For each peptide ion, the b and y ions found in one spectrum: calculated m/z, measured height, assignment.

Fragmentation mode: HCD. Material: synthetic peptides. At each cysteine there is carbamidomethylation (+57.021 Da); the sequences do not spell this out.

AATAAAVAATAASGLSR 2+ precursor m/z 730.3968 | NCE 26
143.0815	1	b2
175.1190	5	y1
244.1292	7	b3
262.1510	6	y2
315.1663	11	b4
375.2350	2	y3
386.2034	21	b5
432.2565	15	y4
457.2405	34	b6
519.2885	18	y5
556.3090	33	b7
590.3256	29	y6
627.3461	20	b8
661.3628	28	y7
698.3832	13	b9
762.4105	42	y8
799.4308	7	b10
833.4476	60	y9
870.4680	2	b11
904.4847	100	y10
941.5051	3	b12
1003.5531	47	y11
1028.5371	1	b13
1074.5902	36	y12
1145.6273	18	y13
1216.6644	3	y14
1317.7122	1	y15

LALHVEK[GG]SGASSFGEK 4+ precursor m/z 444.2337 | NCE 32
147.1128	45	y1
185.1284	28	b2
218.1394	1	b4(2+)
240.6263	9	y4(2+)
276.1554	15	y2
284.1423	3	y5(2+)
298.2125	2	b3
327.6583	2	y6(2+)
333.1768	93	y3
374.2085	2	b10(3+)
435.2714	14	b4
480.2453	75	y4
481.2527	23	b13(3+)
492.9074	9	y13(3+)
525.2905	4	b9(2+)
530.6021	2	y14(3+)
534.3398	12	b5
554.2812	4	y15(3+)
556.2725	6	y10(2+)
567.2773	59	y5
604.3251	4	b11(2+)
654.3093	100	y6
663.3824	13	b6
725.3464	27	y7
738.8575	8	y13(2+)
782.3679	47	y8
869.4000	35	y9
905.5203	3	b7
1111.5378	2	y10
1240.5804	2	y11

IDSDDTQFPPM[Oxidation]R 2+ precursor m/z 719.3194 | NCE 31
175.1190	7	y1
229.1183	19	b2
316.1503	3	b3
419.2071	13	y3
431.1772	3	b4
516.2599	100	y4
546.2042	4	b5
647.2519	2	b6
663.3283	33	y5
775.3104	4	b7
791.3868	9	y6
892.4346	10	y7
922.3788	3	b8
1007.4615	8	y8
1122.4884	5	y9
1209.5205	11	y10
1324.5474	9	y11

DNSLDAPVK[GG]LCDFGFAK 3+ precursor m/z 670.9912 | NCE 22
147.1128	18	y1
183.1128	4	y3(2+)
218.1499	10	y2
230.0771	47	b2
317.1092	25	b3
365.2183	5	y3
422.2398	9	y4
422.6866	4	y7(2+)
430.1932	8	b4
527.7618	6	b9(2+)
545.2202	5	b5
569.3082	14	y5
584.3038	5	b10(2+)
600.2975	25	y9(2+)
616.2573	8	b6
684.3351	28	y6
698.3581	81	y11(2+)
733.8766	48	y12(2+)
791.3901	100	y13(2+)
795.3669	8	b13(2+)
844.3658	38	y7
847.9322	51	y14(2+)
891.4482	93	y15(2+)
957.4499	23	y8
1054.5164	5	b9